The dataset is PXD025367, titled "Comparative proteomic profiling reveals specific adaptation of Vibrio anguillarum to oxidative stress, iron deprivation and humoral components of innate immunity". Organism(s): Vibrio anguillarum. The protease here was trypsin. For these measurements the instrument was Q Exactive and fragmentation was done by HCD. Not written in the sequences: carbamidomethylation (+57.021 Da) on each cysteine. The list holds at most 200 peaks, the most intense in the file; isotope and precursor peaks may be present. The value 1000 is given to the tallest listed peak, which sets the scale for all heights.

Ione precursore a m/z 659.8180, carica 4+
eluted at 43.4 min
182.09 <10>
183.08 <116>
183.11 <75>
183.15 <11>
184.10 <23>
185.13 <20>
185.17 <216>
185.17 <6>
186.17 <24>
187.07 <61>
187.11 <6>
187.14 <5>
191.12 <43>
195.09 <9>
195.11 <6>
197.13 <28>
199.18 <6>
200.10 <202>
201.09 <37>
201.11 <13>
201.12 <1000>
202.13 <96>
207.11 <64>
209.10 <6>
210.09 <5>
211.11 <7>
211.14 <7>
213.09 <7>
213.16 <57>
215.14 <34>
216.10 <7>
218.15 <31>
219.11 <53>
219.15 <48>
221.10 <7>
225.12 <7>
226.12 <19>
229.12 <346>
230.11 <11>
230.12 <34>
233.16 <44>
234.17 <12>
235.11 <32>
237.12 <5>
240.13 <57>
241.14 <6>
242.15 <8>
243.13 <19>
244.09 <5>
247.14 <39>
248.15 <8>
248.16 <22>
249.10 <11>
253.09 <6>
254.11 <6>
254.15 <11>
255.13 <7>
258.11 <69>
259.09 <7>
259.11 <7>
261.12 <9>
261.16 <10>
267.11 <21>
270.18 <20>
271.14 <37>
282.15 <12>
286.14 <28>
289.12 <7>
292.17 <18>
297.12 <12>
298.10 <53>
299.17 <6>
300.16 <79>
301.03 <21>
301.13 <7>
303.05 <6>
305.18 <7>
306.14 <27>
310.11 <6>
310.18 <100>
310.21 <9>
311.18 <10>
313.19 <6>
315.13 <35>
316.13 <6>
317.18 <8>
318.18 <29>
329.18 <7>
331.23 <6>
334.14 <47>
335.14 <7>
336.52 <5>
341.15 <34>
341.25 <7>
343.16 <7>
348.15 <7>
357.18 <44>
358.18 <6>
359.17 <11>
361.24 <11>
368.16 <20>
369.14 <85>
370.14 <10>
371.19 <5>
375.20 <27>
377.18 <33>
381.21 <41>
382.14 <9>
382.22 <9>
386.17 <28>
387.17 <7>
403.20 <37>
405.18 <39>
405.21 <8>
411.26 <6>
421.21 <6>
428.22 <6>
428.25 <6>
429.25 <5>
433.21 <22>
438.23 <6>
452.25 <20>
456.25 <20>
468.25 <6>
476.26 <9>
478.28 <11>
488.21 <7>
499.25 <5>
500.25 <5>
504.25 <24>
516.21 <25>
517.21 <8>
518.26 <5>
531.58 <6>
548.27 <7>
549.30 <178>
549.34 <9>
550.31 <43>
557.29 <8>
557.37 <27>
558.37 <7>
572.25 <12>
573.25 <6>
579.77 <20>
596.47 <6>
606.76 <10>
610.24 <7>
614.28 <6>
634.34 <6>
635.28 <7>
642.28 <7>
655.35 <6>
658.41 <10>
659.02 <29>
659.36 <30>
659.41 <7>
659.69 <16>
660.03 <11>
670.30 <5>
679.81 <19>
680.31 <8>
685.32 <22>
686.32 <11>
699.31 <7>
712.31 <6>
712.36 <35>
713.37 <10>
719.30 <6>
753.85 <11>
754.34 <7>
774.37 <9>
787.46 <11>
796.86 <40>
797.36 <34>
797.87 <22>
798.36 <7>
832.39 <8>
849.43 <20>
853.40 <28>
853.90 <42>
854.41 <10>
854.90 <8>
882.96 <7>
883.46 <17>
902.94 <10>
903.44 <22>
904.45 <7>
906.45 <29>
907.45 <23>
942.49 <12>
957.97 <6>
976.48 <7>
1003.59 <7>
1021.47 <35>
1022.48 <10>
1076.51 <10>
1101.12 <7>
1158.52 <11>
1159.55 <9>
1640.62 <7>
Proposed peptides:
  DLAQADAFVISFAEHN[Deamidated]GHYPAAYK (0.99)
Mods: deamidation on N16
Precursor error: +3.2 ppm
Intensity explained: 72%
Cleavages seen: 19 of 23
Observed mass: 2635.243 Da
Fragment matches:
int AE-H2O 183.08
int LA 185.13
int VI-CO 185.17
int VI-CO M+1 186.17
int AD 187.07
int AF-CO 191.12
int GH 195.09
int AQ 200.10
int AE 201.09
int AQ M+1 201.11
a2 201.12
a2 M+1 202.13
int SF-CO 207.11
b2-H2O 211.11
int VI 213.16
int AF 219.11
int FV-CO 219.15
b2 229.12
b2 M+1 230.12
int SF 235.11
int PAA 240.13
int PAA M+1 241.14
int FV 247.14
int FV M+1 248.15
int EH-H2O 249.10
int HN[Deamidated] 253.09
int ADA 258.11
int ADA M+1 259.11
int YP 261.12
int EH 267.11
int AQA 271.14
b3-H2O 282.15
y2-H2O 292.17
b3 300.16
int HY 301.13
int SFA 306.14
int HN[Deamidated]G 310.11
y2 310.18
y2 M+1 311.18
int LAQ 313.19
int QAD 315.13
int QAD M+1 316.13
int AFV 318.18
int DAF 334.14
int DAF M+1 335.14
int FAE 348.15
y3 381.21
int EHN[Deamidated] 382.14
y3 M+1 382.22
int AQAD 386.17
int AQAD M+1 387.17
int YPAA 403.20
int ADAF 405.18
b4 428.22
int DAFV 433.21
y4 452.25
b5 499.25
y14+++ 531.58
y5 549.30
y5 M+1 550.31
y10++ 579.77
b6 614.28
y11-H2O++ 635.28
y12++ 679.81
y12++ M+1 680.31
b7 685.32
y6 712.36
y6 M+1 713.37
y14++ 796.86
y14++ M+1 797.36
y14++ M+2 797.87
y14++ M+3 798.36
b8 832.39
y7 849.43
y15++ 853.40
y15++ M+1 853.90
y15++ M+2 854.41
y15++ M+3 854.90
y16++ 902.94
y8 906.45
y8 M+1 907.45
y9 1021.47
y9 M+1 1022.48